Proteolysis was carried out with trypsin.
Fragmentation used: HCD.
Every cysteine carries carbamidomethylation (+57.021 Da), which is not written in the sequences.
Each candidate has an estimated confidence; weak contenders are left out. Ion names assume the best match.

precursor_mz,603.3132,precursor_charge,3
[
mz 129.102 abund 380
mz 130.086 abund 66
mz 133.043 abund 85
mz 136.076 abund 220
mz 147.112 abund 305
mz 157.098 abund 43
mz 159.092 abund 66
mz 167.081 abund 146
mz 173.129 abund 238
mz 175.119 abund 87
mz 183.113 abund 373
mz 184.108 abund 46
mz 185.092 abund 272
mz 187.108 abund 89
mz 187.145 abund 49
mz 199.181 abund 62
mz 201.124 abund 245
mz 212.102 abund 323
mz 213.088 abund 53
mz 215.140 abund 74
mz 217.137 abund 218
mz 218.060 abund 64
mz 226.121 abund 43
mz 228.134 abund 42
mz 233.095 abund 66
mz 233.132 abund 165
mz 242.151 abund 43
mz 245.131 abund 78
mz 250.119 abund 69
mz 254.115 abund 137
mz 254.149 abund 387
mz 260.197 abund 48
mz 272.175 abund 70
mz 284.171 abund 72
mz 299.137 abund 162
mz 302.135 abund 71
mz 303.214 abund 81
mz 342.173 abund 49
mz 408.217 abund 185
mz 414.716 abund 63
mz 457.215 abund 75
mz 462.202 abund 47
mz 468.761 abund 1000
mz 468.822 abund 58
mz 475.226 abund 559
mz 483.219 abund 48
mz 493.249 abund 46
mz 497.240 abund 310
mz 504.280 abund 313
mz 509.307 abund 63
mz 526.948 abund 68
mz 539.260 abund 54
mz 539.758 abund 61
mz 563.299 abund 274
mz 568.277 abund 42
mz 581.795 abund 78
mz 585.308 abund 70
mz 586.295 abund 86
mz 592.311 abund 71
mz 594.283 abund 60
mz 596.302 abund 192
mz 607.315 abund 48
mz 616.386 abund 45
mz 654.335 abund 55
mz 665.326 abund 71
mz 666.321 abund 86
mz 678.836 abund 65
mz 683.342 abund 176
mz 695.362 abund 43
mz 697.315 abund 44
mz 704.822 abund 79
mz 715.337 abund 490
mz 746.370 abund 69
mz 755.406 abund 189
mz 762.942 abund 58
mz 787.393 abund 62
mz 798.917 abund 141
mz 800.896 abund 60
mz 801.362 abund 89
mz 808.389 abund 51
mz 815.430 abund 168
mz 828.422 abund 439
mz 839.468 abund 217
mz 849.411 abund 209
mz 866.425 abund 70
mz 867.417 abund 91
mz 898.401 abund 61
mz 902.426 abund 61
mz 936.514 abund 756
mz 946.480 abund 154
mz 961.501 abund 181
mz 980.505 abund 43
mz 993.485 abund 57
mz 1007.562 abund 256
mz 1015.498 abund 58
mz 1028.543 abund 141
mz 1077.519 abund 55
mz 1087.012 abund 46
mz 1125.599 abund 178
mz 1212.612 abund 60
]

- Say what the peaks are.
  y1 +K (147.112) | y2 +H (284.171) | y6 (715.337) | y7 +L (828.422) | y7(2+) (414.716) | y9 +SI (1028.543) | y10 +P (1125.599) | y10(2+) (563.299) | y11 +S (1212.612) | y14(2+) +PSI (755.406) | y15(2+) +S (798.917) | b2 +PN (212.102) | b3 +S (299.137) | b5 +PS (483.219) | b6 +I (596.302) | b7 +S (683.342) | b9 +PS (867.417) | b10 +I (980.505) | y1-18 (129.102) | y1-17 (130.086) | y4-17 (497.240) | y6-18 (697.315) | b7-18 (665.326) | b7-17 (666.321) | b9-18 (849.411) | a2 (184.108)

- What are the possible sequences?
  PNSPSISPSILSNTEHK
Estimated confidence: very strong
Other contenders: nothing close

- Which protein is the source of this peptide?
  Ataxin-2 (ATXN2, Q99700), residues 859 to 875.

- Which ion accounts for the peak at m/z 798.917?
  The annotation at m/z 798.917 is y15(2+), which stands for the last 15 residues (SPSISPSILSNTEHK), charge 2+.

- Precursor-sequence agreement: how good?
  The calculated m/z equals 603.3110; accordingly, the error equals +3.6 ppm.

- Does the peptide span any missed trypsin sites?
  Count: 0.